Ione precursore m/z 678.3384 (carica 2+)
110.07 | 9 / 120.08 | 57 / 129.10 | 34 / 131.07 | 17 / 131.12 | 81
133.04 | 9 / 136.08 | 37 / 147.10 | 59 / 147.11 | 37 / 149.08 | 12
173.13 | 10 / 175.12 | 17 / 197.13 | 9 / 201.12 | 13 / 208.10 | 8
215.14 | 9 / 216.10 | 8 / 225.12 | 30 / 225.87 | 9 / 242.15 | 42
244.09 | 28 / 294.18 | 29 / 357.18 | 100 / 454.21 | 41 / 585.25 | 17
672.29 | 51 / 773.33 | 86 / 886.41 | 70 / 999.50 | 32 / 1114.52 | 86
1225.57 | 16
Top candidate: LQDLLTSMC(+57.02)FK (firm)
Modifications: carbamidomethylation on C9
Molecular formula: C59H98N14O18S2
Theoretical neutral mass: 1354.6625 Da
Error: -0.2 ppm
Intensity explained: 74%
Cleavages seen: 9 of 10
Organism: Solanum lycopersicum
Precursor neutral mass: 1354.662 Da
Assigned peaks:
110.07 | 9 ? / 120.08 | 57 imm F / 129.10 | 34 y1-H2O / 131.07 | 17 ? / 131.12 | 81 ?
133.04 | 9 imm C(cam) / 136.08 | 37 ? / 147.10 | 59 ? / 147.11 | 37 y1 / 149.08 | 12 ?
173.13 | 10 ? / 175.12 | 17 ? / 197.13 | 9 int. LT-H2O / 201.12 | 13 ? / 208.10 | 8 ?
215.14 | 9 int. LT / 216.10 | 8 int. QD-CO / 225.12 | 30 b2-NH3 / 225.87 | 9 ? / 242.15 | 42 b2
244.09 | 28 int. QD / 294.18 | 29 y2 / 357.18 | 100 b3 / 454.21 | 41 y3 / 585.25 | 17 y4
672.29 | 51 y5 / 773.33 | 86 y6 / 886.41 | 70 y7 / 999.50 | 32 y8 / 1114.52 | 86 y9
1225.57 | 16 y10-NH3

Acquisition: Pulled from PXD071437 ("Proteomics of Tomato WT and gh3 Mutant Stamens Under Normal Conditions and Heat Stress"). Organism of origin: Solanum lycopersicum. Proteomes of tomato Micro-Tom wild type and gh3 mutant stamens are compared. Stamens from 10 mm buds were sampled under normal conditions and after 5 days of heat stress. The design tests genotype and heat effects. Recorded for this sample: strain: Micro-Tom; material: stamens from 10 mm floral buds. The protein sample was treated with trypsin for digestion. Note that the instrument was Q Exactive.